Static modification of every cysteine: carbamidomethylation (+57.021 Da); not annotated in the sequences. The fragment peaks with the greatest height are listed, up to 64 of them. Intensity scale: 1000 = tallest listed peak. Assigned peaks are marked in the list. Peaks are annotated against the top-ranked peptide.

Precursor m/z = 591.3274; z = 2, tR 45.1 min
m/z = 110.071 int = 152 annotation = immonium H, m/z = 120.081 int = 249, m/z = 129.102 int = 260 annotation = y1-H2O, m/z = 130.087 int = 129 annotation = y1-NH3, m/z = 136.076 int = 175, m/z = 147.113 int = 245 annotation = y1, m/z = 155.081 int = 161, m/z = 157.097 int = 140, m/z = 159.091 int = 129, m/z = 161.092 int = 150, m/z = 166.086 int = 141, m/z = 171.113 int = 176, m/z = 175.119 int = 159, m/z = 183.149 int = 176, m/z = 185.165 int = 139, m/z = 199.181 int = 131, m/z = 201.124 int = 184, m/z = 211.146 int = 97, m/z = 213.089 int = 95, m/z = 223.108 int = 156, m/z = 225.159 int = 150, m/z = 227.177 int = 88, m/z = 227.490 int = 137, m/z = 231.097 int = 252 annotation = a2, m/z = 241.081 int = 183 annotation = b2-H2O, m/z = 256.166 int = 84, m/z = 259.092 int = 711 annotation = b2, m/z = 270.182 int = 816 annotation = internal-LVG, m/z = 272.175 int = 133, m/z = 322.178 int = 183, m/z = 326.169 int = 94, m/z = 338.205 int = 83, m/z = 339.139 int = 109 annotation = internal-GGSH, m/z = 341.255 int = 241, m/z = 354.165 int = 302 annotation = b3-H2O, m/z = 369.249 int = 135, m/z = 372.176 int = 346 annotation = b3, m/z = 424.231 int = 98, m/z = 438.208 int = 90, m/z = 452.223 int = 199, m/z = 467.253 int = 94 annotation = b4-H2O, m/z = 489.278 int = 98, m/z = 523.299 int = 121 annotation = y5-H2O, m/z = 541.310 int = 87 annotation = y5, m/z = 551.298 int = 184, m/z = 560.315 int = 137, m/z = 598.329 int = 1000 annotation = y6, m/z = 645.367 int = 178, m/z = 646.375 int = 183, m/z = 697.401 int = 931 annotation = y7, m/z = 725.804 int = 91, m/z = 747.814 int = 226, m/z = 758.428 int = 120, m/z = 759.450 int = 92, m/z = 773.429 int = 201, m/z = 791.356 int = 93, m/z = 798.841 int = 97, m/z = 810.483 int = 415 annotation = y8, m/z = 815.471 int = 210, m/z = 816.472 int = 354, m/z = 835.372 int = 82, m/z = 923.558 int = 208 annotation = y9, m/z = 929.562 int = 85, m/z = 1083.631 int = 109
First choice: EELLVGGSHLK [confident, 99%]
Calculated mass: 1180.6452 Da
Precursor mass error: -4.2 ppm
Intensity explained: 49%
Backbone bonds with an ion: 6 of 10
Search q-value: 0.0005
Species: Bos taurus
Peptide ends: one end was not made by the enzyme

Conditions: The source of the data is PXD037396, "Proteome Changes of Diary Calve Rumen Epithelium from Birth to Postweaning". Material from Bos taurus was analysed. Conditions of this sample: strain: Holstein; material: rumen epithelium. Enzymatic digestion was performed using trypsin. Acquisition details: instrument Q Exactive HF, fragmentation HCD.